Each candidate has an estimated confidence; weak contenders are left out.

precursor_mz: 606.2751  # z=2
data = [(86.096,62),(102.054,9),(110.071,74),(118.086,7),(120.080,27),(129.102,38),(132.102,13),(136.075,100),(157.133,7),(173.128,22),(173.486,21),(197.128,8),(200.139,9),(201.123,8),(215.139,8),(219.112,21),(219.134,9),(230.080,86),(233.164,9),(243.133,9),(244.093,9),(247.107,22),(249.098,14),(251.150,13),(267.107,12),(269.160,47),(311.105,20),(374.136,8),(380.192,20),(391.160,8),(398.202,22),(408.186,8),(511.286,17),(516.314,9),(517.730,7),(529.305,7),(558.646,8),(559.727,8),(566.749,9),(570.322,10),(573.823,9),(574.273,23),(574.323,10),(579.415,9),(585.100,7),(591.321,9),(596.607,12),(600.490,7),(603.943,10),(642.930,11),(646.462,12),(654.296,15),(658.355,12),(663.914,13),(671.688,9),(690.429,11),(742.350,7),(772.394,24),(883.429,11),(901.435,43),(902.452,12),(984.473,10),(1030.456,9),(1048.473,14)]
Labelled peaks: {"86.10": "immonium L/I", "102.05": "immonium E", "110.07": "immonium H", "120.08": "immonium F", "132.10": "y1", "136.08": "immonium Y", "215.14": "internal IE-CO", "243.13": "internal IE", "244.09": "internal EN", "247.11": "b2-CH4SO", "249.10": "internal EH-H2O", "251.15": "y2-H2O", "267.11": "internal EH", "269.16": "y2", "311.11": "b2", "380.19": "y3-H2O", "391.16": "internal ENF", "398.20": "y3", "511.29": "y4", "574.27": "p-CH4SO++", "658.36": "y5", "772.39": "y6", "883.43": "y7-H2O", "901.44": "y7", "984.47": "y8-CH4SO", "1030.46": "y8-H2O", "1048.47": "y8"}
Rank 1: YM[Oxidation]ENFIEHL
Est. probability: 99%
Mods: oxidation on M2 | Formula: C55H78N12O17S | Precursor error: +2.3 ppm | Neutral mass: 1210.536 Da | Stretches of unproven order: none

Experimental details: The sample originates from Homo sapiens. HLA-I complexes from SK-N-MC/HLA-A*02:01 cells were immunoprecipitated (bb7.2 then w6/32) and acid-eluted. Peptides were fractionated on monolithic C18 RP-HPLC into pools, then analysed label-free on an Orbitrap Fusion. The sample: run type: fraction series; strain: SK-N-MC expressing HLA-A*02:01; material: cells; health: Ewing sarcoma; treatment: interferon gamma; dose: 100 IU/mL; time: 24 h; extract: HLA class I peptides (bb7.2 immunoprecipitation); fraction: 1. Note that the peptides were measured with no protease digestion. These are HCD spectra acquired on Orbitrap Fusion.